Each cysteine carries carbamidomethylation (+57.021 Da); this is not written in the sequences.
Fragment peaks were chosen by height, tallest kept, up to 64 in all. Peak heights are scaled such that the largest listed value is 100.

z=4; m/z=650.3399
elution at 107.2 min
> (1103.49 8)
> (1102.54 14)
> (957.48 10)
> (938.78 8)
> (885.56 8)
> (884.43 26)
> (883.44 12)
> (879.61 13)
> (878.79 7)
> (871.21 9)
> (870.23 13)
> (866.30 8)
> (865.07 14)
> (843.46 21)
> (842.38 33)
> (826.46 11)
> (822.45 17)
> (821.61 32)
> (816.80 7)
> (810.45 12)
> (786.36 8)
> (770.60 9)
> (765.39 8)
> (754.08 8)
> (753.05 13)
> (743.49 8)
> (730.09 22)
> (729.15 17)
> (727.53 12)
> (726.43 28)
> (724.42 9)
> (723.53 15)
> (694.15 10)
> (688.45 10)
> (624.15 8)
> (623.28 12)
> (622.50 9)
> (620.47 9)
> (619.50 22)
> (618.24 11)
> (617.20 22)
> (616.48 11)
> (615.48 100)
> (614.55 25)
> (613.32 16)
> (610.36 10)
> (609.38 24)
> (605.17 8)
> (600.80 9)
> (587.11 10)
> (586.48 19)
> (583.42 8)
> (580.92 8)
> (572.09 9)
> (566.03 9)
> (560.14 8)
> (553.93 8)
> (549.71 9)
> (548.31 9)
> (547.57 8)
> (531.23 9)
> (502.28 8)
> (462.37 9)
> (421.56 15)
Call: K[+8.0142]PEVFNFSAIHLIHDPQDFAEK[+8.0142]
Assignment confidence: 99%
Other contenders: none found
PTMs: a heavy SILAC label on K1 and a heavy SILAC label on K22
Calculated mass: 2597.3249 Da
Precursor mass error: +2.1 ppm
Cleavages seen: 8 of 21
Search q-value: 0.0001
Species: Homo sapiens
Observed mass: 2597.330 Da
Peaks accounted for: y4 at 502.28 | y5 at 617.20 | y7 at 842.38 | y15(2+) at 865.07 | y16(2+) at 938.78 | b4 at 462.37 | b5 at 609.38 | b6 at 723.53 | b13(2+) at 753.05 | b15(2+) at 878.79 | y14(2+) or b14(2+) at 821.61 | y8 or b8 at 957.48 | b5+i at 610.36 | y5+i at 618.24 | b6+i at 724.42 | y7+i at 843.46

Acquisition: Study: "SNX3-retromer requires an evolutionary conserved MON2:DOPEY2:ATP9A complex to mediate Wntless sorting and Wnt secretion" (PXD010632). The origin of the sample is Homo sapiens. Experimental condition: strain: RPE-1; material: cell lysate; extract: GFP nanotrap immunoprecipitation; silac channels: GFP (light), GFP-SNX3 (medium), GFP-SNX12 (heavy). Protease used: trypsin. Instrument: LTQ Orbitrap Velos (fragmentation by CID). Fragment masses are of low resolution, good to about 0.5 m/z.